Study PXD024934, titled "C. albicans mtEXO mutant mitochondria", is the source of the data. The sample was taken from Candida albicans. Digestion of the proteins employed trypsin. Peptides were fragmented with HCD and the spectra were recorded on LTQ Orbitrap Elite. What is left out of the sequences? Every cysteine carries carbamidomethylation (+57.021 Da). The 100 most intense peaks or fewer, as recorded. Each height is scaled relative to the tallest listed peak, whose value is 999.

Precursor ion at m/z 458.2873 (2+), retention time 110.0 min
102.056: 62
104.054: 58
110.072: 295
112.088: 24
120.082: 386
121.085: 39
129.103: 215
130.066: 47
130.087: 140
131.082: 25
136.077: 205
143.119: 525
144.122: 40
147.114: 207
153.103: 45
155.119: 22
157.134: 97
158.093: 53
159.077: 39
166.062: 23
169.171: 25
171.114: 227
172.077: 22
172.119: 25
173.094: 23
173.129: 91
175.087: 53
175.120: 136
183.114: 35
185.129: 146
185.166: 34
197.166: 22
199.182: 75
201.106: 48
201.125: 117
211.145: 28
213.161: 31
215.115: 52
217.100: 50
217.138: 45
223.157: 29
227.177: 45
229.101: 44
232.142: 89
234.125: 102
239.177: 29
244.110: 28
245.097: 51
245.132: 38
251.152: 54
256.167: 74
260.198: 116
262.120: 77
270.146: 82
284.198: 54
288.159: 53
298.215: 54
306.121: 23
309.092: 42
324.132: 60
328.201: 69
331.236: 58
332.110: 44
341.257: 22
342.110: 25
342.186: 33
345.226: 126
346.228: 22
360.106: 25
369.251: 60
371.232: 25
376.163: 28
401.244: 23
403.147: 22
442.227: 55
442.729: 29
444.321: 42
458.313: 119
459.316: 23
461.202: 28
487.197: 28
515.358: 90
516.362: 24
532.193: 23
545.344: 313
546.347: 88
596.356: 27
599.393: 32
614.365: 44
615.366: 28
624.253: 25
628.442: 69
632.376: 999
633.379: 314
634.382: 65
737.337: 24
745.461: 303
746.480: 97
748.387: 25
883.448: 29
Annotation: y1 +R at 175.120, y2 +G at 232.142, y3 +L at 345.226, y5 +SI at 545.344, y6 +S at 632.376, y7 +I at 745.461, b2 +GL at 171.114, b3 +I at 284.198, b4 +S at 371.232, y1-NH3 at 158.093, y2-NH3 at 215.115, y3-NH3 at 328.201, y6-H2O at 614.365, b2-H2O at 153.103, a2 at 143.119, internal ISS-H2O at 270.146, internal ISS at 288.159, internal LISS at 401.244, Imm-R-NH3 at 112.088, a2 isotope at 144.122, b2 isotope at 172.119, y3 isotope at 346.228, y5 isotope at 546.347, y6-H2O isotope at 615.366, y6 isotope at 633.379, y6 2nd isotope at 634.382
Top candidate: GLISSILGR
Estimated probability: 99%
Modified residues: none; Calculated mass: 914.5549 Da; Matched intensity: 45%; Bonds covered: 6 of 8; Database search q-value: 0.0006; Species: Candida albicans; Precursor neutral mass: 914.560 Da